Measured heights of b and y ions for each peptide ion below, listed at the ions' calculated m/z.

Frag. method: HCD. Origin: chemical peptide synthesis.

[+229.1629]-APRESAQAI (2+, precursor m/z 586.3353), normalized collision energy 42
[132.102,49] y1; [203.139,26] y2; [301.207,71] b1; [331.198,2] y3;
[342.206,15] b4^2; [385.722,18] b5^2; [398.260,3] b2; [421.240,22] b6^2;
[485.269,100] b7^2; [520.788,21] b8^2; [554.361,2] b3; [770.436,4] b5;
[774.410,2] y7; [841.473,14] b6; [871.463,33] y8; [969.531,13] b7;
[1040.569,2] b8

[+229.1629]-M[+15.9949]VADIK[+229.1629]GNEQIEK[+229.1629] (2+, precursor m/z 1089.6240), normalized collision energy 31
[376.276,48] y1; [377.206,13] b1; [476.274,10] b2; [505.318,18] y2;
[547.311,9] b3; [618.402,11] y3; [662.338,27] b4; [702.417,10] y8^2;
[746.461,17] y4; [758.959,100] y9^2; [775.422,13] b5; [780.926,6] b10^2;
[816.472,11] y10^2; [837.468,4] b11^2; [851.991,8] y11^2; [875.504,7] y5;
[901.525,16] y12^2; [989.547,7] y6; [1046.568,36] y7; [1132.680,11] b6;
[1403.826,20] y8; [1432.787,5] b9; [1516.910,25] y9; [1560.846,4] b10;
[1631.937,8] y10; [1673.930,6] b11; [1702.974,10] y11; [1802.042,5] y12;
[1802.972,6] b12

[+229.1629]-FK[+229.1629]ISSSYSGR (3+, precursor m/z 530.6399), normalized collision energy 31
[175.119,52] y1; [232.140,6] y2; [319.172,5] y3; [367.752,41] b2^2;
[377.239,16] b1; [424.294,38] b3^2; [467.810,35] b4^2; [482.236,8] y4;
[511.326,31] b5^2; [554.842,72] b6^2; [569.268,11] y5; [607.341,44] y9^2;
[636.374,67] b7^2; [656.300,25] y6; [679.890,84] b8^2; [708.400,100] b9^2;
[743.332,44] y7; [856.416,24] y8; [1108.677,3] b6

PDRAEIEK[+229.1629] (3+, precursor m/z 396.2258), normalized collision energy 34
[185.098,9] b3^2; [213.087,6] b2; [220.616,5] b4^2; [285.138,33] b5^2;
[369.188,17] b3; [374.226,2] y4^2; [376.276,100] y1; [440.225,14] b4;
[487.795,9] y6^2; [505.318,85] y2; [545.309,35] y7^2; [569.268,97] b5;
[618.402,9] y3; [682.352,9] b6; [747.445,3] y4; [818.482,5] y5

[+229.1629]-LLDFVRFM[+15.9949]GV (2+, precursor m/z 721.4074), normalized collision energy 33
[118.086,1] y1; [175.108,5] y2; [322.143,8] y3; [343.254,52] b1;
[456.338,21] b2; [469.212,4] y4; [487.305,29] b6^2; [560.839,7] b7^2;
[571.365,100] b3; [625.313,3] y5; [634.357,6] b8^2; [662.868,6] b9^2;
[718.434,26] b4; [724.381,3] y6; [817.502,14] b5; [871.449,26] y7;
[973.603,1] b6; [986.476,6] y8; [1099.560,11] y9

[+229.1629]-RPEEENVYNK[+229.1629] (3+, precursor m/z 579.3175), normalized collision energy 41
[193.639,5] b1^2; [306.687,19] b3^2; [371.208,23] b4^2; [376.276,55] y1;
[386.271,18] b1; [435.730,42] b5^2; [490.319,96] y2; [492.751,99] b6^2;
[542.285,25] b7^2; [612.367,8] b3; [623.817,8] b8^2; [653.382,100] y3;
[680.838,6] b9^2; [741.409,9] b4; [752.450,14] y4; [866.493,8] y5;
[870.452,15] b5; [984.495,58] b6; [1083.563,11] b7; [1246.627,4] b8;
[1350.674,4] y9; [1360.669,5] b9

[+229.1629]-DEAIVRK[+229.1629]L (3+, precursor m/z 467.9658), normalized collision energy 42
[132.102,31] y1; [323.234,4] y3^2; [345.197,42] b1; [372.768,7] y4^2;
[429.310,3] y5^2; [457.269,11] b6^2; [464.829,18] y6^2; [474.240,72] b2;
[489.360,36] y2; [529.350,31] y7^2; [545.277,100] b3; [658.361,36] b4;
[744.529,1] y4; [757.429,8] b5; [913.530,2] b6

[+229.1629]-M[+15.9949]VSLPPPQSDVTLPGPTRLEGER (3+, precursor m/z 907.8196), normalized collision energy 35
[175.119,43] y1; [361.183,32] y3; [377.206,22] b1; [476.274,9] b2;
[479.259,3] y8^2; [490.226,5] y4; [556.296,22] y10^2; [563.306,26] b3;
[603.310,6] y5; [612.838,6] y11^2; [663.362,8] y12^2; [676.390,69] b4;
[712.896,80] y13^2; [759.411,2] y6; [770.410,5] y14^2; [773.443,8] b5;
[813.926,3] y15^2; [877.955,2] y16^2; [926.482,15] y17^2; [957.511,3] y8;
[975.008,34] y18^2; [1014.533,11] y9; [1023.534,100] y19^2; [1080.076,12] y20^2;
[1111.585,20] y10; [1123.592,20] y21^2; [1173.127,18] y22^2; [1182.639,3] b9;
[1224.670,5] y11; [1274.170,2] b22^2; [1297.666,3] b10; [1325.717,3] y12;
[1424.786,6] y13

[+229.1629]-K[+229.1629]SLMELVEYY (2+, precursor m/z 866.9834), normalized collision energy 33
[182.081,6] y1; [345.145,10] y2; [524.317,46] b5^2; [580.859,70] b6^2;
[587.428,3] b1; [630.393,58] b7^2; [674.460,1] b2; [694.915,100] b8^2;
[776.446,13] b9^2; [787.544,2] b3; [918.585,3] b4; [1047.627,8] b5;
[1160.711,9] b6; [1259.780,7] b7; [1388.822,6] b8

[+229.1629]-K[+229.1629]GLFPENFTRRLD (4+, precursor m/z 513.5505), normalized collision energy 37
[134.045,2] y1; [294.218,5] b1^2; [322.728,7] b2^2; [330.693,2] y5^2;
[379.270,43] b3^2; [403.230,4] y3; [404.227,5] y6^2; [452.805,100] b4^2;
[461.249,33] y7^2; [501.331,2] b5^2; [550.324,4] b10^3; [565.852,34] b6^2;
[574.296,8] y9^2; [602.358,2] b11^3; [622.874,15] b7^2; [647.831,4] y10^2;
[732.883,5] y12^2; [757.534,2] b3

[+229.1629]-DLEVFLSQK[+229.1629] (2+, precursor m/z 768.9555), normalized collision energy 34
[345.197,70] b1; [376.276,45] y1; [458.281,34] b2; [504.334,28] y2;
[587.324,100] b3; [591.366,76] y3; [686.392,73] b4; [704.450,41] y4;
[833.461,55] b5; [851.519,64] y5; [946.545,36] b6; [950.587,30] y6;
[1033.577,14] b7; [1079.630,18] y7; [1161.635,5] b8; [1192.714,16] y8